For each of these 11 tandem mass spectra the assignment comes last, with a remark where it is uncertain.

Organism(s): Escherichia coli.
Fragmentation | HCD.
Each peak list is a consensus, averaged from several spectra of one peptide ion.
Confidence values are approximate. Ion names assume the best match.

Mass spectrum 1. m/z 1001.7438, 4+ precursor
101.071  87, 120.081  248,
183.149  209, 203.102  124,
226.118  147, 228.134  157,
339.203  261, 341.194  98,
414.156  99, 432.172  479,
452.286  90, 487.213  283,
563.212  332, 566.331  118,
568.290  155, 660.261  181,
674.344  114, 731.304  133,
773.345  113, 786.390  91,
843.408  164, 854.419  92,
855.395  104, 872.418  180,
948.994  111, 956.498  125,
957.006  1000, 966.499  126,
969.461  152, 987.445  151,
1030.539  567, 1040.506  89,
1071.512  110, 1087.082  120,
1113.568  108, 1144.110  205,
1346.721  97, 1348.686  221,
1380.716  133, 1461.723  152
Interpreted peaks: 341.194 y3 +GHK; 966.499 y9; 1113.568 y10 +F; 674.344 y12²⁺ +PH; 1461.723 y13 +N; 568.290 y15³⁺ +QI; 957.006 y17²⁺ +PL; 1030.539 y18²⁺ +F; 1087.082 y19²⁺ +L; 203.102 b2 +TT; 432.172 b4 +ND; 563.212 b5 +M; 660.261 b6 +P; 773.345 b7 +I; 872.418 b8 +V; 987.445 b9 +D; 855.395 b8-NH3; 228.134 int(IN); 339.203 int(PLQ); 452.286 int(PLQI); 566.331 int(PLQIN); 101.071 imm. Q; 120.081 imm. F
Peptide: TTNDMPIVDPQ[Deamidated]GFDALN[Deamidated]LFPLQINPHFTNALPEGHK [fairly confident]
Intensity explained: 67%
Bond coverage: 16 of 35

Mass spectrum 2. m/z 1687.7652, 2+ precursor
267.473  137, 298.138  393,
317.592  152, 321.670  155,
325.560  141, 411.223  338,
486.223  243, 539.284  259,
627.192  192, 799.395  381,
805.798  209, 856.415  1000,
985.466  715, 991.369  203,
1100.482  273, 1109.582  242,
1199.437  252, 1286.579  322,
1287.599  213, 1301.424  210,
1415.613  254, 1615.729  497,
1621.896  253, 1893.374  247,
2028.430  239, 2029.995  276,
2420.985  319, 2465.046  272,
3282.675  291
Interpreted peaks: 539.284 y4; 856.415 y7 +GPY; 985.466 y8 +E; 1100.482 y9 +D; 1286.579 y10 +W; 1415.613 y11 +E; 1615.729 y13 +SL; 486.223 b5; 799.395 b8 +IEA; 298.138 int(PEA); 411.223 int(PEAI); 1287.599 y10 isotope
Peptide: STPEAIEAIMDGMNWLSLEWDEGPYYQTK [fairly confident]
Intensity explained: 56%
Bond coverage: 9 of 28

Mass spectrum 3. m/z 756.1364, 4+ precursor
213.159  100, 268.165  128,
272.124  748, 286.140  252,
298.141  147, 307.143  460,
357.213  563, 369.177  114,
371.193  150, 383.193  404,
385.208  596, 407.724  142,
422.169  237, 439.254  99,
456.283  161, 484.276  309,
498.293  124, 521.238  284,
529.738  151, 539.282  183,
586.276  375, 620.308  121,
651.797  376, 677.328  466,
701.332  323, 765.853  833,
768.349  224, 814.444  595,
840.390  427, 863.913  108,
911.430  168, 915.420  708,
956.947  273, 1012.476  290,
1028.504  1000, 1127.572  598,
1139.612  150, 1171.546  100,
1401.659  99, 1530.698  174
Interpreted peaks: 814.444 y7; 407.724 y7²⁺; 484.276 y4-H2O; 1139.612 y10-NH3; 677.328 y13-H2O²⁺
Peptide: TDIN[Deamidated]QALNRLPQVEGTGGDVQPSQDLVR [doubtful] or TDINQALN[Deamidated]RLPQVEGTGGDVQPSQDLVR [doubtful]
The fragments leave the site open.

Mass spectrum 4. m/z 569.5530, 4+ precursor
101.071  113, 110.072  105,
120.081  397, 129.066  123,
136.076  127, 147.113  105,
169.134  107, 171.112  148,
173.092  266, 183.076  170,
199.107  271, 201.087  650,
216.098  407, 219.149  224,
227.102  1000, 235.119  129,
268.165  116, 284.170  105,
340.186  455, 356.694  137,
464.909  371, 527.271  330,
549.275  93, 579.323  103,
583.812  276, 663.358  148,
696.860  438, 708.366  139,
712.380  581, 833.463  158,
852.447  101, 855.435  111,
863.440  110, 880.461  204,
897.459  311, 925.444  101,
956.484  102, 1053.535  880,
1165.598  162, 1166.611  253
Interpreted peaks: 147.113 y1 +K; 284.170 y2 +H; 712.380 y6; 356.694 y6²⁺; 897.459 y8 +GQ; 663.358 b6; 1166.611 b11; 833.463 y8-CH4SO; 101.071 imm. Q; 110.072 imm. H; 120.081 imm. F
Peptide: TN[Deamidated]VPHIFAIGDIVGQPM[Oxidation]LAHK [leaning] or TNVPHIFAIGDIVGQ[Deamidated]PM[Oxidation]LAHK [doubtful]
The fragments leave the site open.

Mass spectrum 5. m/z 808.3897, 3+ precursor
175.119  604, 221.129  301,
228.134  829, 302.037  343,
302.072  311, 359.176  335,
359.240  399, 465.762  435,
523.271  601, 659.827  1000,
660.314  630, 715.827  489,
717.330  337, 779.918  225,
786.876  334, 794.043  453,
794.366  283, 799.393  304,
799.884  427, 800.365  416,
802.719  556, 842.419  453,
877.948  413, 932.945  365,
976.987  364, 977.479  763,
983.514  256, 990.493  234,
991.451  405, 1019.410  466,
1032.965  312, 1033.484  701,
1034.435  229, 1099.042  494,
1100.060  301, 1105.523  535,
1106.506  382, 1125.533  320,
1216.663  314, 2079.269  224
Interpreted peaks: 175.119 y1 +R; 359.240 y3 +IA; 465.762 y8²⁺; 523.271 y9²⁺ +D; 659.827 y12²⁺ +GTD; 717.330 y13²⁺ +N[Deamidated]; 990.493 b9; 1105.523 b10 +N[Deamidated]; 1032.965 b19²⁺; 221.129 a2; 802.719 prec-NH3³⁺; 1033.484 b19²⁺ isotope
Peptide: TFAANTIRDN[Deamidated]GTDDQTRADIAR [fairly confident]
Intensity explained: 35%
Bond coverage: 6 of 21

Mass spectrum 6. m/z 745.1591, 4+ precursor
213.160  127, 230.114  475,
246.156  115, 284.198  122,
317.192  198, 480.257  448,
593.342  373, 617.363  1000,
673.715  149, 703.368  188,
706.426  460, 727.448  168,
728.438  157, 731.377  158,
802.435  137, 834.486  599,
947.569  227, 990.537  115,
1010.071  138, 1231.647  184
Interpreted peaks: 246.156 y2 +AR; 317.192 y3 +A; 480.257 y4 +Y; 593.342 y5 +L; 706.426 y6 +L; 834.486 y7 +Q; 947.569 y8 +L; 230.114 b2 +TQ
Peptide: TQIESQLPAGYKPVYLNQLQLLYAAR [fairly confident]
Intensity explained: 52%
Bond coverage: 8 of 25

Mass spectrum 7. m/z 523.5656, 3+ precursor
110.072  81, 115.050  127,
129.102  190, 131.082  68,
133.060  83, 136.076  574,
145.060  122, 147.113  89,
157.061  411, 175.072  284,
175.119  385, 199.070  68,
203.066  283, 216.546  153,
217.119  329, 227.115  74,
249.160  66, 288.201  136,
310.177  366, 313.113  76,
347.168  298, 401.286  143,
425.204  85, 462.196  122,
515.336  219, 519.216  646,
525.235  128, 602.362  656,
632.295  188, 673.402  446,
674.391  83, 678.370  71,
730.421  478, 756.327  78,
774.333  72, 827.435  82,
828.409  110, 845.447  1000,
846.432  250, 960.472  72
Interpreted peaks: 175.119 y1 +R; 347.168 y3 +GD; 462.196 y4 +N[Deamidated]; 519.216 y5 +G; 632.295 y6 +I; 774.333 b8; 199.070 b2-H2O; 136.076 imm. Y
Peptide: TDAQN[Deamidated]TAAYIGN[Deamidated]GDR [fairly confident]
Intensity explained: 26%
Bond coverage: 6 of 14

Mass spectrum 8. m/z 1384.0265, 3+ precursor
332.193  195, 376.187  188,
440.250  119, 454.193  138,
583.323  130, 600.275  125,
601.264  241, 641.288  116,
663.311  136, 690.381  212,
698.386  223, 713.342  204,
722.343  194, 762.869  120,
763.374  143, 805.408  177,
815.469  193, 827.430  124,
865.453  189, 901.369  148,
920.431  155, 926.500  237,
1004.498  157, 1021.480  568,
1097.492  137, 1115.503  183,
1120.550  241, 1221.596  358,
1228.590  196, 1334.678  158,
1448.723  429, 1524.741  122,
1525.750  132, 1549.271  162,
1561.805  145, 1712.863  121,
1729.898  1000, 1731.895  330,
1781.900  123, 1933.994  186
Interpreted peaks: 332.193 y3 +QGK; 690.381 y7; 805.408 y8 +D; 920.431 y9 +D; 1021.480 y10 +T; 1120.550 y11 +V; 1221.596 y12 +T; 1334.678 y13 +L; 1448.723 y14 +N; 1561.805 y15 +I; 1729.898 y17 +PA; 865.453 y17²⁺; 1933.994 y19 +GF; 641.288 b6; 901.369 b8 +ME; 1115.503 b10 +TL; 1228.590 b11 +L; 1712.863 y17-NH3; 1097.492 b10-H2O; 1524.741 b14-H2O; 1525.750 b14-H2O isotope
Peptide: TPNEAQMETLLNTVGFIGAQTGFPAINLTVTDDGSTIQGK [fairly confident]
Intensity explained: 61%
Bond coverage: 16 of 39

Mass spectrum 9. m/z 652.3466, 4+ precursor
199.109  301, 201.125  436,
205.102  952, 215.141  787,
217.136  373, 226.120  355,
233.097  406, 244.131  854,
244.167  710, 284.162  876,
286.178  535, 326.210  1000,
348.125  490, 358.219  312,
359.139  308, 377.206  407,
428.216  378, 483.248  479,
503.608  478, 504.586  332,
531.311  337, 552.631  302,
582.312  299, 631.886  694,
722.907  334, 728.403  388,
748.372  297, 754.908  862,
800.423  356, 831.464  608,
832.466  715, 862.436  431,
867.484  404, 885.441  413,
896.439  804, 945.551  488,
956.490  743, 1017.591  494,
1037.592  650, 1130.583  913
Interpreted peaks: 377.206 y3 +TEK; 885.441 y7; 199.109 b2 +TP
Peptide: TPGNIAAIRPM[Oxidation]KDGVIADFFVTEK [tentative]

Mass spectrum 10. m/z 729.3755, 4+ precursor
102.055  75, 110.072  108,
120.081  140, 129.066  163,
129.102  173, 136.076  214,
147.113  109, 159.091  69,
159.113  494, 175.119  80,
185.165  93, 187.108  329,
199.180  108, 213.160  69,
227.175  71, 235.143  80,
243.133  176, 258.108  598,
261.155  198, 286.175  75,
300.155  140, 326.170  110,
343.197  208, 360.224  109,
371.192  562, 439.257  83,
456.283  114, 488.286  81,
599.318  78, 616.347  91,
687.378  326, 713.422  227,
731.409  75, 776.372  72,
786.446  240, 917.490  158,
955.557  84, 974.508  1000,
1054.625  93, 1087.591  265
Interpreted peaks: 147.113 y1 +K; 713.422 y6; 955.557 y8 +NK; 1054.625 y9 +V; 187.108 b2 +SV; 286.175 b3 +V; 129.102 y1-H2O; 159.113 a2; 102.055 imm. E; 110.072 imm. H; 136.076 imm. Y
Peptide: SVVYIC[Carbamidomethyl]EHNTN[Deamidated]GAMGIIVNKPLENLK [leaning] or SVVYIC[Carbamidomethyl]EHN[Deamidated]TNGAMGIIVNKPLENLK [doubtful]
The fragments leave the site open.

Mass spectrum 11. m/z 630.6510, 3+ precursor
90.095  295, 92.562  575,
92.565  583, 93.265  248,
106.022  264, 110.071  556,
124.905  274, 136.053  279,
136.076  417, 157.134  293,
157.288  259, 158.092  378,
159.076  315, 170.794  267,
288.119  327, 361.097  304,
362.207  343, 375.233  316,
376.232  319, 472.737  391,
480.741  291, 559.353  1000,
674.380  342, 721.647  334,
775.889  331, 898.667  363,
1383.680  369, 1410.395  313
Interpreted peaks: 375.233 y3 +LSR; 559.353 y5 +AI; 674.380 y6 +D; 159.076 b2 +TG; 158.092 y1-NH3; 1383.680 y13-H2O; 288.119 int(TDA)
Peptide: TGVCQLDNANVTDAILSR [tentative]